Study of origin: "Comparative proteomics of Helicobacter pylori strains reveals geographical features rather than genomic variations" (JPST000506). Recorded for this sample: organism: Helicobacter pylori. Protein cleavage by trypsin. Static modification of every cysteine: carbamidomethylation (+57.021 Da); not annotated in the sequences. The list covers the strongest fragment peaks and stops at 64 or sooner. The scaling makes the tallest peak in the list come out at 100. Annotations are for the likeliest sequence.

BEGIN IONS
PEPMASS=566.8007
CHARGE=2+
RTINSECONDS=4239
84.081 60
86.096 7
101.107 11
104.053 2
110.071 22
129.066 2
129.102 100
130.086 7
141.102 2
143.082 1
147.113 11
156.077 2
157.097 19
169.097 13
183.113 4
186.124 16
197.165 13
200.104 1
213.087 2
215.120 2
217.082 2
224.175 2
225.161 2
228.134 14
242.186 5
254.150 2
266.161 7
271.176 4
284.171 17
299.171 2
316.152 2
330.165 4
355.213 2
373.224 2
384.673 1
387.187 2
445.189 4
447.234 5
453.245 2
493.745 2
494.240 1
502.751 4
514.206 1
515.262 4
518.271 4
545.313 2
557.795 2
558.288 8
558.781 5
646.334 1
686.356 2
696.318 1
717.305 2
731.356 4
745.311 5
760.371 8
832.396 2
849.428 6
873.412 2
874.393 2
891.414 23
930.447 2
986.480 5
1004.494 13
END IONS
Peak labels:
mz,ion
129.10,y1-H2O
84.08,imm(K-NH3)
891.41,y7
110.07,imm(H)
284.17,y2
1004.49,y8
101.11,a1
147.11,y1
558.29,precursor-NH3^2+
760.37,y6
86.10,imm(L/I)
130.09,y1-NH3
266.16,y2-H2O
849.43,b7
447.23,y3
986.48,b8
242.19,b2
502.75,y8^2+
518.27,y4
832.40,b7-NH3
493.75,b8^2+
224.18,b2-H2O
557.80,precursor-H2O^2+
355.21,b3-H2O
874.39,y7-NH3
373.22,b3
225.16,b2-NH3
104.05,imm(M)
686.36,b6
494.24,y8-NH3^2+
646.33,y5
Ranking:
1) KIMNQAYHK - 0.99
Modifications: none; Chemical formula: C50H81N15O13S; Calculated monoisotopic mass: 1131.5859 Da; Mass error: +0.8 ppm; Cleavages seen: 8 of 8; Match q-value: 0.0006; Precursor neutral mass: 1131.587 Da